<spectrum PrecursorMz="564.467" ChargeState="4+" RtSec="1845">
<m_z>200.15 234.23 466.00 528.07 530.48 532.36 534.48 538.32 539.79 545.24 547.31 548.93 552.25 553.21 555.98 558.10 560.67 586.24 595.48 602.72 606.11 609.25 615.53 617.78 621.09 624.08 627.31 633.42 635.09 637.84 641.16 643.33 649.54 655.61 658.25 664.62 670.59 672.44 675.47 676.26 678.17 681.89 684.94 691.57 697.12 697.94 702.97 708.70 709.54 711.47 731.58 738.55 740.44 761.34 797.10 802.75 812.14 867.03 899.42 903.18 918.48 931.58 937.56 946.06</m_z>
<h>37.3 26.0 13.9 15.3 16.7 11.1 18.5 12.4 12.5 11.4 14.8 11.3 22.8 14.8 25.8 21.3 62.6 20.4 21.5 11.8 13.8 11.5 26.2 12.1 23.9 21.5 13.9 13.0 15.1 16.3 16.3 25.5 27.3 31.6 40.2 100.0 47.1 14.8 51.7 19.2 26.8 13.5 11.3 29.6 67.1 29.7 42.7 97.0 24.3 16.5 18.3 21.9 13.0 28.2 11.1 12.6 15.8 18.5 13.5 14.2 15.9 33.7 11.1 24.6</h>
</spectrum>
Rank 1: MC(cam)KDQNEC(cam)EEGIHDC(cam)DSK
Probability: 99%
Not ruled out: n/a
Modifications: carbamidomethylation on C2, carbamidomethylation on C8 and carbamidomethylation on C15; Chemical formula: C85H135N27O37S4; Monoisotopic mass: 2253.8395 Da; Matched intensity: 22%; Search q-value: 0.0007; Neutral mass: 2253.839 Da; Order taken from the database: D4-Q5, N6-E7, H13-D16, S17-K18
Matched peaks: y2+ at 234.23, y10++ at 595.48, y16+++ at 655.61, y11++ at 675.47, b11++ at 691.57, y17+++ at 708.70, y6+ at 761.34, y13++ at 797.10, y15++ at 918.48, y8+ at 931.58

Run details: Sample source (organism): Pogona vitticeps. Tissue homogenized in RIPA buffer with protease inhibitors, trypsin digestion, nanoLC C18 60 min gradient, Orbitrap Fusion Lumos positive DDA, HCD with ion-trap MS2, label-free quantification, Mascot search. The proteins had been digested by trypsin. Instrument of acquisition: Orbitrap Fusion Lumos. Fragment masses are of low resolution, good to about 0.5 m/z.